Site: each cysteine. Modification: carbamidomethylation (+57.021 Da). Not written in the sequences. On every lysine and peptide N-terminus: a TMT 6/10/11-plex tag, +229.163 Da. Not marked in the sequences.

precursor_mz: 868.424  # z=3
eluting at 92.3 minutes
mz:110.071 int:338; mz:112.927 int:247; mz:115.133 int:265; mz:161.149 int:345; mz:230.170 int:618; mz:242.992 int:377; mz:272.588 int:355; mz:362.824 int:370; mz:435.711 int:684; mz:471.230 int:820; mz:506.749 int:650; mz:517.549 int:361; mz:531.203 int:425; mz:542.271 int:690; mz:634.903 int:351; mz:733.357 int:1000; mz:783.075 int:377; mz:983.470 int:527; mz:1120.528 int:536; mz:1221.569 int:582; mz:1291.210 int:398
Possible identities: {"SETADHAAAWLTHQGSFQGGFR": "fairly confident, 90%"}
Modifications: only the fixed ones
Calculated monoisotopic mass: 2602.2516 Da
Explained intensity: 62%
Bonds covered: 8 of 21
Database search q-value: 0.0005
Protein match: C4a anaphylatoxin (A0ABI7YU38)
Location: 1383-1404
Organism: Felis catus
Fragment annotation: {"imm. H": 110.071, "whole tag": 230.170, "b6^2": 435.711, "b7^2": 471.230, "b8^2": 506.749, "b9^2": 542.271, "b5": 733.357, "y9": 983.470, "y10": 1120.528, "y11": 1221.569}

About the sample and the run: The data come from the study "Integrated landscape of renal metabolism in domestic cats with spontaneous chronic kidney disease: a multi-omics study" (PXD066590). Derived from Felis catus. Experimental condition: material: kidney medulla. The proteins had been digested by trypsin. These spectra were measured on Orbitrap Fusion Lumos.